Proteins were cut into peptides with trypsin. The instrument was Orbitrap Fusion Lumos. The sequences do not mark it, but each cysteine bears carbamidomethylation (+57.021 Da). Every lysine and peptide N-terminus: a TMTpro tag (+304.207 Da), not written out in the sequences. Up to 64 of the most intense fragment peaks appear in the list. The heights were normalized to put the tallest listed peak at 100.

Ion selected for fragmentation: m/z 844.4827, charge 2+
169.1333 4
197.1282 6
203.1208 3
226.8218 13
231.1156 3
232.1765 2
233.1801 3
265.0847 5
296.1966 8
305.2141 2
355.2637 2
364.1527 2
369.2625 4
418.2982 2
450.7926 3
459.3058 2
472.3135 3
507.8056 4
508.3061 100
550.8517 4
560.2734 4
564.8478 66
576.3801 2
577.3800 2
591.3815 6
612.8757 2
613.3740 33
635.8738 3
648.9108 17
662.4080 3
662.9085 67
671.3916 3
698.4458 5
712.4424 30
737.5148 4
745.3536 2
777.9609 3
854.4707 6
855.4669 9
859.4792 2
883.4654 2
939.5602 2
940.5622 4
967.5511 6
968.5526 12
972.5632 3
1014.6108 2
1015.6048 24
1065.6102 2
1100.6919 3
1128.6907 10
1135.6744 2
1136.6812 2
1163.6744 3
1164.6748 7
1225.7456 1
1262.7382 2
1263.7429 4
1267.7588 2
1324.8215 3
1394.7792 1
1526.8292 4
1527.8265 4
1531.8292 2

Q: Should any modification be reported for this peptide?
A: Negative.

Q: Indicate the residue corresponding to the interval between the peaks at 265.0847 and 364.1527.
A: Observed 99.0680, residue mass 99.0684, matched to valine (V).

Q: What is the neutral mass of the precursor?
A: Result 1686.951 Da; calc: (m/z − 1.00728) × 2.

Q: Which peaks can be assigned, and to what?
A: y2 (265.08) | y3 (364.15) | y5 (560.27) | b1 (737.51) | b3 (1015.60) | b4 (1128.69) | b4++ (564.85) | b5 (1225.75) | b5++ (613.37) | b6++ (662.91) | b7++ (712.44) | b8++ (777.96) | a4 (1100.69) | int PV-CO (169.13) | int PV (197.13) | int VM-CO (203.12) | int VM (231.12) | int PVV (296.20) | whole tag (305.21)

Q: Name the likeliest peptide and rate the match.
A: KYDIPVVMD (prob. 99%)

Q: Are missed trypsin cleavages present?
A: Number missed: 1, directly after K1.

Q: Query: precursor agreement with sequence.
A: Computed m/z 844.4829, giving -0.2 ppm error.